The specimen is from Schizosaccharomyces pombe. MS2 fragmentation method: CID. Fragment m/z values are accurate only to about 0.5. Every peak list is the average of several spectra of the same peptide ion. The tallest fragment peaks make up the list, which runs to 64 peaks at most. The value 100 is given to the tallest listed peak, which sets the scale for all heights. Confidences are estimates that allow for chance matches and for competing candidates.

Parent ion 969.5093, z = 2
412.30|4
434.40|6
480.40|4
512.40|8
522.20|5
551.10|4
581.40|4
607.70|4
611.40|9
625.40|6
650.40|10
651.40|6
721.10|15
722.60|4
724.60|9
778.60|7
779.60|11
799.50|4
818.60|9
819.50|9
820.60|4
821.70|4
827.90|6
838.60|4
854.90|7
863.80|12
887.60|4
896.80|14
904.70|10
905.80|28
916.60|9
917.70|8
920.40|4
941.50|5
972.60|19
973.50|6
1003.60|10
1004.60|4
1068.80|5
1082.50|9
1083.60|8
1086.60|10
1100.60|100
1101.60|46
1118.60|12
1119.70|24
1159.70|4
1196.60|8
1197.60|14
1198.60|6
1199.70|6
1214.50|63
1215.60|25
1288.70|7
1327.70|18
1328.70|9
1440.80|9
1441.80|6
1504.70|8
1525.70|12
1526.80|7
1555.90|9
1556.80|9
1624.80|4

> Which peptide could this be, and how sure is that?
VLAVDLLNPSHESEMRK
Estimated probability: 0.99

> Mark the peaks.
mz,ion
434.40,y(3)
650.40,y(5)
779.60,y(6)
916.60,y(7)
1003.60,y(8)
1100.60,y(9)
551.10,y(9) 2+
1214.50,y(10)
1327.70,y(11)
1440.80,y(12)
721.10,y(12) 2+
1555.90,y(13)
778.60,y(13) 2+
863.80,y(15) 2+
611.40,b(6)
724.60,b(7)
838.60,b(8)
1159.70,b(11)
1288.70,b(12)
818.60,b(15) 2+
896.80,b(16) 2+
1196.60,y(10)-H2O
1197.60,y(10)-NH3
480.40,b(5)-H2O
821.70,b(8)-NH3
651.40,y(5) M+1
1004.60,y(8) M+1
1101.60,y(9) M+1
1198.60,y(10)-NH3 M+1
1215.60,y(10) M+1
1328.70,y(11) M+1
1441.80,y(12) M+1
1556.80,y(13) M+1

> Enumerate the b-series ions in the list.
b6, b7, b8, b11, b12, b15 and b16.

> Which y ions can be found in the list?
y3, y5, y6, y7, y8, y9, y10, y11, y12, y13 and y15.

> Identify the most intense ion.
The peak at m/z 1100.60 is the ion y(9), which here means the last 9 residues (PSHESEMRK), charge 1+.